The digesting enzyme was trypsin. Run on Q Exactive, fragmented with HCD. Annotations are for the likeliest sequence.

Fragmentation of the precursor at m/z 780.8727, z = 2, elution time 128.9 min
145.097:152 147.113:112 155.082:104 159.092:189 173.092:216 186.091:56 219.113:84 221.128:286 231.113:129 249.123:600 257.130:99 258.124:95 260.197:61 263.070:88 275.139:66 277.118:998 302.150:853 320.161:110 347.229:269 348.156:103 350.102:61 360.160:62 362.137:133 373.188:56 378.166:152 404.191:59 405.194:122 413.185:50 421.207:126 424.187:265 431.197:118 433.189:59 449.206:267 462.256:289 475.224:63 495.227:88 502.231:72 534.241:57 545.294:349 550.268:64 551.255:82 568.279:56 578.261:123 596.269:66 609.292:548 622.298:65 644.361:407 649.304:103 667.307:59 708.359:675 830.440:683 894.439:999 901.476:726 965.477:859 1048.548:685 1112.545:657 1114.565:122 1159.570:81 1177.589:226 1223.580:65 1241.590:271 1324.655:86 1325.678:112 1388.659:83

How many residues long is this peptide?
A total of 13 residues.

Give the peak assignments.
145.097 -> a2, 147.113 -> y1, 155.082 -> b2-H2O, 159.092 -> Imm-W, 173.092 -> b2, 219.113 -> FA internal, 221.128 -> TF-CO internal, 231.113 -> TF-H2O internal, 249.123 -> TF internal, 258.124 -> AW internal, 260.197 -> y2, 263.070 -> M(ox)D internal, 277.118 -> FE internal, 302.150 -> b3-H2O, 320.161 -> b3, 347.229 -> y3, 348.156 -> EFA internal, 350.102 -> M(ox)DS internal, 362.137 -> VM(ox)D internal, 378.166 -> TFE internal, 405.194 -> FAW internal, 421.207 -> a4, 424.187 -> FEF internal, 431.197 -> b4-H2O, 433.189 -> WVM(ox) internal, 449.206 -> b4, 462.256 -> y4, 495.227 -> FEFA internal, 545.294 -> y5-CH4SO, 568.279 -> a5, 578.261 -> b5-H2O, 596.269 -> b5, 609.292 -> y5, 644.361 -> y6-CH4SO, 649.304 -> b6-H2O, 667.307 -> b6, 708.359 -> y6, 830.440 -> y7-CH4SO, 894.439 -> y7, 901.476 -> y8-CH4SO, 965.477 -> y8, 1048.548 -> y9-CH4SO, 1112.545 -> y9, 1177.589 -> y10-CH4SO, 1223.580 -> y10-H2O, 1241.590 -> y10, 1324.655 -> y11-CH4SO, 1388.659 -> y11

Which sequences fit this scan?
ATFEFAWVM(ox)DSLK 99%

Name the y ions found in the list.
y1, y2, y3, y4, y5, y6, y7, y8, y9, y10 and y11.